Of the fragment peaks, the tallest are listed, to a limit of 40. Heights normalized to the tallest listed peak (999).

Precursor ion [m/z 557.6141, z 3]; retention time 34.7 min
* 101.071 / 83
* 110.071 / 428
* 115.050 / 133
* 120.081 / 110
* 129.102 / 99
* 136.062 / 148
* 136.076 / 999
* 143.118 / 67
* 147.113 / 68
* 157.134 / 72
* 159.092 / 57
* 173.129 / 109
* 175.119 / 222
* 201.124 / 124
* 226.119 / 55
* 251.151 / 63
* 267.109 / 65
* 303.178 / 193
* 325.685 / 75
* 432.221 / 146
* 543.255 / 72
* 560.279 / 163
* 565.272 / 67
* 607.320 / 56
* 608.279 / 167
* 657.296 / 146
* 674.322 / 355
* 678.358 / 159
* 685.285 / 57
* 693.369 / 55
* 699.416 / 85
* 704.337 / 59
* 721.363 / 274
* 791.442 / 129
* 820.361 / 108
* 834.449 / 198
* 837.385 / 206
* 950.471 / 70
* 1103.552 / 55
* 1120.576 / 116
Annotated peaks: 136.076 (Imm-Y), 110.071 (Imm-H), 674.322 (y5), 721.363 (b7), 175.119 (y1), 837.385 (y6), 834.449 (b8), 303.178 (y2), 608.279 (b6), 560.279 (y4), 657.296 (y5-NH3), 432.221 (y3), 115.050 (b1), 1120.576 (y9), 820.361 (y6-NH3), 101.071 (Imm-Q), 543.255 (y4-NH3), 950.471 (y7), 267.109 (internal EH), 1103.552 (y9-NH3), 693.369 (a7)
Plausible peptides:
* [+43.0058]-AGIEHGLLYNQEQR, probability 85%
* another sequence or form, probability 15%
PTMs: carbamylation on the N-terminus
Chemical formula: C71H111N23O24
Bond coverage: 10 of 13
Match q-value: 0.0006
Precursor neutral mass: 1669.820 Da
Order not shown by the fragments: G2-H5

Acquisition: enzyme=trypsin. Spectra were acquired by HCD fragmentation.